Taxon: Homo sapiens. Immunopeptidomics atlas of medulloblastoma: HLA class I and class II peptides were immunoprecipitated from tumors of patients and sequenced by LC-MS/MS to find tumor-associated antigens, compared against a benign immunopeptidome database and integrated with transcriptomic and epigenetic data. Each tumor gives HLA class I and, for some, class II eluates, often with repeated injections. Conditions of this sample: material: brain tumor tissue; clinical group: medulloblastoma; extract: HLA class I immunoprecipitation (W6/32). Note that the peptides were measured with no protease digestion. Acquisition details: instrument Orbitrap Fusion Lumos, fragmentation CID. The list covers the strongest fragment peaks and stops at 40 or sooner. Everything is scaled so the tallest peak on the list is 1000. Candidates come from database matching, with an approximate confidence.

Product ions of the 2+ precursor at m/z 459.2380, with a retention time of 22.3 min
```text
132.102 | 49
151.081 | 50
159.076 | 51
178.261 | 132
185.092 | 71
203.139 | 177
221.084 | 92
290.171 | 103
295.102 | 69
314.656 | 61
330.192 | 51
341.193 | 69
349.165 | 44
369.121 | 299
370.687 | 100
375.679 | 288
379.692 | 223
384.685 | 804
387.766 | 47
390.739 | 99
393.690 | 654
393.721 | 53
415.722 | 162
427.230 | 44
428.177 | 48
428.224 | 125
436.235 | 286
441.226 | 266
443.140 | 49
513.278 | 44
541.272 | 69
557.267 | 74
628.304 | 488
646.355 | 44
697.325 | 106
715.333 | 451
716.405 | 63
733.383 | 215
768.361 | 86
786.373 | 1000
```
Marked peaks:
y1 +L: 132.102
y2 +A: 203.139
y3 +S: 290.171
y6 +REA: 646.355
y7 +S: 733.383
y8^2+ +P: 415.722
b2 +SP: 185.092
b4 +SR: 428.224
b5 +E: 557.267
b6 +A: 628.304
b6^2+: 314.656
b7 +S: 715.333
b8 +A: 786.373
b8^2+: 393.690
b7-H2O: 697.325
b7-H2O^2+: 349.165
b8-H2O: 768.361
b8-H2O^2+: 384.685
int(AS): 159.076
int(PSR): 341.193
int(PSREA): 541.272
Shortlist: {"SPSREASAL": "99%"}
PTMs: none | Chemical formula: C37H64N12O15 | Precursor mass error: +0.0 ppm | Intensity explained: 68% | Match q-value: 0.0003 | Species: Homo sapiens | Residues whose order the peaks leave open: none